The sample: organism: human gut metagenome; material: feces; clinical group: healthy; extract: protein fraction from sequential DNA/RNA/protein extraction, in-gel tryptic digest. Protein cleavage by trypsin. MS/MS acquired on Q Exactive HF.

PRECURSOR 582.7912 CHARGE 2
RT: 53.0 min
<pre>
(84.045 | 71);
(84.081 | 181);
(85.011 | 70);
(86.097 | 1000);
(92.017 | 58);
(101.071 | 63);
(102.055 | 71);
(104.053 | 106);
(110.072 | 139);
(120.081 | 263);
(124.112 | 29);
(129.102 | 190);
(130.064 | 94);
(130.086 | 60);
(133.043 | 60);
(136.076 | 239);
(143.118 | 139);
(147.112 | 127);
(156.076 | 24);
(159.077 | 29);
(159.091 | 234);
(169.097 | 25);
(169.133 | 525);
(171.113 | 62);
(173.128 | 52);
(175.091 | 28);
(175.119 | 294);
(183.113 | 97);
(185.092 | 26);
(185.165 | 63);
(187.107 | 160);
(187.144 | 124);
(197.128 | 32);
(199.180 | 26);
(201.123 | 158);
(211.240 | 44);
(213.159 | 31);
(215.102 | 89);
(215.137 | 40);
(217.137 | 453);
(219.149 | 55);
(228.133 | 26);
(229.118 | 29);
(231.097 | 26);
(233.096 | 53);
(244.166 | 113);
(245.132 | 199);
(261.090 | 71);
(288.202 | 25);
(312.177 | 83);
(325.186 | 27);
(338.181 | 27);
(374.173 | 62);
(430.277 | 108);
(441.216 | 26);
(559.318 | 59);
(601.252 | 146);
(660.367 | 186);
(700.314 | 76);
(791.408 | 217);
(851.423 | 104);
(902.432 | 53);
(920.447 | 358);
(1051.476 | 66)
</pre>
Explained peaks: 84.045: imm. E-H2O, 86.097: imm. L/I, 102.055: imm. E, 104.053: imm. M, 175.119: y1, 217.137: a2, 231.097: int(TE), 233.096: int(MT), 245.132: b2, 261.090: int(ME), 288.202: y2, 374.173: b3, 430.277: y4, 559.318: y5, 660.367: y6, 791.408: y7, 902.432: y8-H2O, 920.447: y8
Rank 1: LMEMTEAALR - firm
Modified residues: none; Formula: C48H85N13O16S2; Theoretical neutral mass: 1163.5679 Da; Precursor error: -0.0 ppm; Intensity explained: 44%; Specificity: one end was not made by the enzyme